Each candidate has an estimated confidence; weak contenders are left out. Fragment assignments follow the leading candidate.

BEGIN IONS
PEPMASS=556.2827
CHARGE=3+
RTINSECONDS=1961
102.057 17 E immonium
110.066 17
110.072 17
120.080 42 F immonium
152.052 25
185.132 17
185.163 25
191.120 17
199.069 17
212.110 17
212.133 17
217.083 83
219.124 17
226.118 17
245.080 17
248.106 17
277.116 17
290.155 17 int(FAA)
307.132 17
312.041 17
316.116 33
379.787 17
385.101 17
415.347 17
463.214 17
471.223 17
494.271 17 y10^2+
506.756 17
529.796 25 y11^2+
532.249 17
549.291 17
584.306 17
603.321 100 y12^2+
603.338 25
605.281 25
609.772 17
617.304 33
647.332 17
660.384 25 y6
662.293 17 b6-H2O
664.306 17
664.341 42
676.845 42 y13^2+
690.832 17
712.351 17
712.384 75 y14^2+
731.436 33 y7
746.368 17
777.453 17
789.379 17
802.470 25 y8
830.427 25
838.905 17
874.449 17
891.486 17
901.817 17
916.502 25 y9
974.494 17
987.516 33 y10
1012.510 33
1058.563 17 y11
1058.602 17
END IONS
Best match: NEAFFAANAAAQASRK
Certainty: 95%
Precursor mass error: +2.4 ppm; Explained intensity: 34%; Bond coverage: 9 of 15; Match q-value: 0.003; Measured neutral mass: 1665.826 Da; Order not shown by the fragments: N1-E2, A11-K16

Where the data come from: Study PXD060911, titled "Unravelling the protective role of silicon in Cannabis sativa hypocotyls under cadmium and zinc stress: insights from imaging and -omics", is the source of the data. The sample under study is from Cannabis sativa. enzyme=trypsin. For these measurements the instrument was TripleTOF 6600 and fragmentation was done by CID.